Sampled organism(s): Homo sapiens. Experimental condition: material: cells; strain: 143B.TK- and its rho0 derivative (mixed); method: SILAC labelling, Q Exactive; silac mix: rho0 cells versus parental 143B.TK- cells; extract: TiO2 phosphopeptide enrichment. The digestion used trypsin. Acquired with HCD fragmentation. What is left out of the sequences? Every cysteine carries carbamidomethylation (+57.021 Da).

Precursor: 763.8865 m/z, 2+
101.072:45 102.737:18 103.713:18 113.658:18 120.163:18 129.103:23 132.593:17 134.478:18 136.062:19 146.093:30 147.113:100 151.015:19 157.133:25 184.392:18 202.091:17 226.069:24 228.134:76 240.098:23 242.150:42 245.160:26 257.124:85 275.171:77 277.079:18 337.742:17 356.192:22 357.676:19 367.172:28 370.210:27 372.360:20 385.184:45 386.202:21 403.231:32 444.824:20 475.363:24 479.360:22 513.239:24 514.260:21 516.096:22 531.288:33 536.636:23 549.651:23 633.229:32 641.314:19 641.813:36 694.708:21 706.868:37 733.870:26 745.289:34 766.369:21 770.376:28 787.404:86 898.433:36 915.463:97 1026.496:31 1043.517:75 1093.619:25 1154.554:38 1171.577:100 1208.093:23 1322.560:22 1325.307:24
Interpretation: [+43.0058]-ALQQQQQQQQQK
Certainty: 0.99
Molecular formula: C61H103N23O23
Calculated mass: 1525.7597 Da
Cleavages seen: 10 of 11
Source protein: GRB10-interacting GYF protein 2 (GIGYF2, Q6Y7W6)
Organism: Homo sapiens
Neutral mass: 1525.758 Da
What each peak is:
101.072: imm. Q
129.103: y1-H2O
147.113: y1
228.134: b2
242.150: internal LQ
257.124: internal QQ
275.171: y2
356.192: b3
370.210: internal LQQ
385.184: internal QQQ
386.202: y3-NH3
403.231: y3
513.239: internal QQQQ
514.260: y4-NH3
531.288: y4
641.813: y10-NH3²⁺
706.868: y11²⁺
770.376: y6-NH3
787.404: y6
898.433: y7-NH3
915.463: y7
1026.496: y8-NH3
1043.517: y8
1154.554: y9-NH3
1171.577: y9